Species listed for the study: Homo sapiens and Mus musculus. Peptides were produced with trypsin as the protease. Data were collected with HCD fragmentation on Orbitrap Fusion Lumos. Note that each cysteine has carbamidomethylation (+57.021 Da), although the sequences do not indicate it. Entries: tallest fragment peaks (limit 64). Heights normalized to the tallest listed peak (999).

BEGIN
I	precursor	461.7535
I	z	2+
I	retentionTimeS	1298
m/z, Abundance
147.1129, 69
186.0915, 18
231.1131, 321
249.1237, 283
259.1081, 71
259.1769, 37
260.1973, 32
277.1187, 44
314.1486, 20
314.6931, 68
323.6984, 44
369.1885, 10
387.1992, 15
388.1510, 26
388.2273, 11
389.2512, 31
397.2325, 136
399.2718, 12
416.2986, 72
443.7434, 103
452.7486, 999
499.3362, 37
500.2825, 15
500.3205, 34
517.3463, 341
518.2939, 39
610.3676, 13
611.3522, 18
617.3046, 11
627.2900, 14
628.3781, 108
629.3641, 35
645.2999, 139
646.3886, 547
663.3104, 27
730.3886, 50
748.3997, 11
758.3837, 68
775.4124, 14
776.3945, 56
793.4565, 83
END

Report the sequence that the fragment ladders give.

Precursor m/z 461.7535 at 2+ works out to 921.492 Da neutral mass.

The y series is read from the C-terminus and starts from water plus a proton (19.018):
y1 147.1129: +128.0951 = K
y2 260.1973: +113.0844 = L/I
y3 416.2986: +156.1013 = R
y4 517.3463: +101.0477 = T
y5 646.3886: +129.0423 = E
y6 793.4565: +147.0679 = F
From: last y ion; to: whole peptide (MH+); difference: 129.04 = E

Reading from the N-terminal end, the b series starts at a proton (1.007):
b2 277.1187: +276.1114 = maybe E + F; order not shown
b(n) 663.3104: +386.1917 = a gap, not read here
b(n) 776.3945: +113.0841 = L/I
How far from the last b ion to MH+ minus water? 128.09 = K

The peptide EFETRLK is the match, with a theoretical mass of 921.492 Da. The steps do not tell L from I, so the letters chosen there are not shown by the ladders.

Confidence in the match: very strong, 99%
Peak labels: precursor-H2O++ at 452.7486; y5 at 646.3886; y4 at 517.3463; a2 at 249.1237; b5-H2O at 645.2999; y6++ at 397.2325; y5-H2O at 628.3781; y6 at 793.4565; y3 at 416.2986; b2-H2O at 259.1081; y1 at 147.1129; b6-H2O at 758.3837; y5-H2O++ at 314.6931; b6 at 776.3945; b2 at 277.1187; y5++ at 323.6984; y4++ at 259.1769; y4-H2O at 499.3362; y5-NH3 at 629.3641; y4-NH3 at 500.3205; y2 at 260.1973; b5 at 663.3104; b3-H2O at 388.1510; int ETRL at 500.2825; int ETR at 387.1992; y3-NH3 at 399.2718; y6-H2O++ at 388.2273; a6 at 748.3997; int ETR-H2O at 369.1885